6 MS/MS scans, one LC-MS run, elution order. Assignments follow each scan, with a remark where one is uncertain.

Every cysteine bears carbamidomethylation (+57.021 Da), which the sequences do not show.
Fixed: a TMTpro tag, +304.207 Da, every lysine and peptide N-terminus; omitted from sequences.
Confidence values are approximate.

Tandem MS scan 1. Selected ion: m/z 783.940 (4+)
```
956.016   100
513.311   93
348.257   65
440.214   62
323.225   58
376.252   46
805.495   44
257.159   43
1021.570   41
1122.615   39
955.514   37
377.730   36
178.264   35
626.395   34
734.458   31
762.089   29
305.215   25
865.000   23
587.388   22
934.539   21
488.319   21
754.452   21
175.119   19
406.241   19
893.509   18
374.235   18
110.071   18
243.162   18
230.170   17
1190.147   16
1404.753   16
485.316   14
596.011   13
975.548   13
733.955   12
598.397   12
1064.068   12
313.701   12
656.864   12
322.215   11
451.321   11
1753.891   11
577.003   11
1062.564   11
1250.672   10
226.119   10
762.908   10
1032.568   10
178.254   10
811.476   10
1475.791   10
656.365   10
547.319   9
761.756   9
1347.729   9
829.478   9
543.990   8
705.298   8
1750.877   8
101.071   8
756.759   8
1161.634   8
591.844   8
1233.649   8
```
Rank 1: FRAHLQGPTGTSVAGPQTSEAFVITVR via the M+1 peak
Assignment confidence: probable, 85%
Next best: none
Annotation:
  805.495 y7
  257.159 y2-NH3
  1021.570 y9
  1122.615 y10
  734.458 y6
  305.215 tag ion
  587.388 y5
  934.539 y8
  488.319 y4
  175.119 y1
  110.071 H immonium
  1404.753 y13
  1250.672 y11
  226.119 internal-AGP
  1475.791 y14
  1347.729 y12
  101.071 Q immonium
  1233.649 y11-NH3

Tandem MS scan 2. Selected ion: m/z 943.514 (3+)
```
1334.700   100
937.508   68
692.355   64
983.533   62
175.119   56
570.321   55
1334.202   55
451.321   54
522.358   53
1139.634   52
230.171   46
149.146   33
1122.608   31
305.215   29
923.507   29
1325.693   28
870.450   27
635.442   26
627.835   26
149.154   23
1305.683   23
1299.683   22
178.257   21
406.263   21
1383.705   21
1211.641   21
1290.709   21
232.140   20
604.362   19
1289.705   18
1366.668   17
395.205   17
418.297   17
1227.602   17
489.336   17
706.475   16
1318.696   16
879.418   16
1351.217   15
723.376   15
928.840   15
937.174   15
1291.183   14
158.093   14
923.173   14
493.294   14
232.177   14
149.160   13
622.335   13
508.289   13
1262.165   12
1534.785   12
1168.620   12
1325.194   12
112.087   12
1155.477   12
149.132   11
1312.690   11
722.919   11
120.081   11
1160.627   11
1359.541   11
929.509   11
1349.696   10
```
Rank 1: TSFGSLKDEDRIFTNLYGR via the M+1 peak
Assignment confidence: secure, 99%
Next best: none
Annotation:
  937.508 precursor-NH3^3+
  692.355 y11^2+
  983.533 y8
  175.119 y1
  570.321 y9^2+
  1139.634 y9
  1122.608 y9-NH3
  305.215 tag ion
  870.450 y7
  627.835 y10^2+
  406.263 b1
  1383.705 y11
  1211.641 y18^2+
  232.140 y2
  1289.705 b17-H2O^2+
  1366.668 y11-NH3
  395.205 y3
  1318.696 b18-NH3^2+
  723.376 y6
  937.174 precursor-H2O^3+
  158.093 y1-NH3
  493.294 b2
  622.335 y5
  508.289 y4
  112.087 R-NH3 immonium
  722.919 b8^2+
  120.081 F immonium
  1160.627 b15^2+

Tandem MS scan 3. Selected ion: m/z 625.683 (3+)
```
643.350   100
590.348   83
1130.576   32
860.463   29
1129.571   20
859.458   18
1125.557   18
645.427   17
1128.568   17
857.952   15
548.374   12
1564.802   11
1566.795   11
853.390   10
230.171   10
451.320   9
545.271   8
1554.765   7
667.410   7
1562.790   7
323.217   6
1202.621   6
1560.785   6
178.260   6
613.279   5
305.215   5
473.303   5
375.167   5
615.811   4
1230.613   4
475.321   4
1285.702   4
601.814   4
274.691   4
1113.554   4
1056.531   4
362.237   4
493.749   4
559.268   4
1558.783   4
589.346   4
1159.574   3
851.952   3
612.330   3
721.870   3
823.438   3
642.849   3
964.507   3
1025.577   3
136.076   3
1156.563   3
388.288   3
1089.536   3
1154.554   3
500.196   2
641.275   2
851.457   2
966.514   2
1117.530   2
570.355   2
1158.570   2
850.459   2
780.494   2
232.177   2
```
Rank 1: no peptide assigned

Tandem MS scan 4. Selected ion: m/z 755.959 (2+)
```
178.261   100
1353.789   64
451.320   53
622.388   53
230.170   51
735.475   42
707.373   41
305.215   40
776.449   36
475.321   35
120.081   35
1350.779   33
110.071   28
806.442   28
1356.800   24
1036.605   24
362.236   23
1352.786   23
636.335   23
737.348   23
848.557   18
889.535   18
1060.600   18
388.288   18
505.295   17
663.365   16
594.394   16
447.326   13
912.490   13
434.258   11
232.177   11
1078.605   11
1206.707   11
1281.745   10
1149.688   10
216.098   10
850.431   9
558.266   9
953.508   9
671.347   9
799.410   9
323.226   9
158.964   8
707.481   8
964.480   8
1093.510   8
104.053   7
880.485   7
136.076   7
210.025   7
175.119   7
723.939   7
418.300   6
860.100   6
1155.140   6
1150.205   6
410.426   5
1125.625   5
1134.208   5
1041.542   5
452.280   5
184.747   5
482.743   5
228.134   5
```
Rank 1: GLFIID[-18.0106]DK
Assignment confidence: uncertain, 45%
Next best: GLFIIDD[-18.0106]K (uncertain, 45%)
Localization is not certain.
Annotation, taking the likeliest candidate:
  451.320 y1
  622.388 b3
  735.475 b4
  305.215 tag ion
  776.449 y4
  475.321 b2
  120.081 F immonium
  1036.605 y6
  362.236 b1
  848.557 b5
  889.535 y5
  1060.600 b7
  663.365 y3
  594.394 a3
  447.326 a2
  1149.688 y7
  707.481 a4

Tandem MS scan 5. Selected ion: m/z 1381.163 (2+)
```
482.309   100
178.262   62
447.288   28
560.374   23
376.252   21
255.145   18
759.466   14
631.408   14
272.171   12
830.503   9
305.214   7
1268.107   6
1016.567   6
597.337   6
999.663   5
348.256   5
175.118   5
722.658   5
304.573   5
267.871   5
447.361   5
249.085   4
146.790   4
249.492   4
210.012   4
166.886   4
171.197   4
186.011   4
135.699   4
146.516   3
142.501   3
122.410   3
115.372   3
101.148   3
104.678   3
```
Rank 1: AALAQAADCEVEQWNSDDPIPR via the M+1 peak
Assignment confidence: favoured, 70%
Next best: AALAQAADCEVEQWN[+0.9840]SDDPIPR (outside chance, 20%); AALAQAADCEVEQ[+0.9840]WNSDDPIPR (outside chance, 10%)
Either deamidation, or the instrument picked a heavier isotope.
Annotation, taking the likeliest candidate:
  482.309 y4
  447.288 b2
  560.374 b3
  376.252 b1
  255.145 y2-NH3
  759.466 b5
  631.408 b4
  272.171 y2
  830.503 b6
  305.214 tag ion
  1016.567 b8
  597.337 y5
  348.256 a1
  175.118 y1

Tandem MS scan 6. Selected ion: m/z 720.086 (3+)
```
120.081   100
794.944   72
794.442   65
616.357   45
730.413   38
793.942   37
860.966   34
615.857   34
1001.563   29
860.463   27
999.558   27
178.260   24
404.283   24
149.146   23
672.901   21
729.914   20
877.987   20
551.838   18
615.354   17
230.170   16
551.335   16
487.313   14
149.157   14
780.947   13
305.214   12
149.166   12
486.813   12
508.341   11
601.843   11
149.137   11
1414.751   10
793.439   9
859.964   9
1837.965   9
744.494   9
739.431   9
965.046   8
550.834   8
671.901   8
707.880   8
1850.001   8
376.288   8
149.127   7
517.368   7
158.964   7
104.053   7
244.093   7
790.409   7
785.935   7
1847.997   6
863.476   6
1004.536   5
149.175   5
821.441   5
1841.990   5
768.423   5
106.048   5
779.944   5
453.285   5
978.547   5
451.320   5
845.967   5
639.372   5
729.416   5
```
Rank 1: VIGGLPDVVTIMEGK and a sodium ion in place of a proton (+21.982 Da), position not fixed by the fragments
Assignment confidence: uncertain, 40%
Next best: none
Annotation:
  404.283 b1
  877.987 y14^2+
  305.214 tag ion
  508.341 y2
  1414.751 y10
  744.494 b5
  707.880 y10^2+
  376.288 a1
  517.368 b2
  104.053 M immonium
  821.441 y13^2+
  768.423 y4
  978.547 b7
  451.320 y1

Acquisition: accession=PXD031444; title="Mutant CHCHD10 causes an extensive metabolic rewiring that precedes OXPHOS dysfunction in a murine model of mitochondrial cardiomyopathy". The material is from Mus musculus. The sample: material: heart. Protease for the digest: trypsin. Run on Orbitrap Fusion Lumos, fragmented with HCD.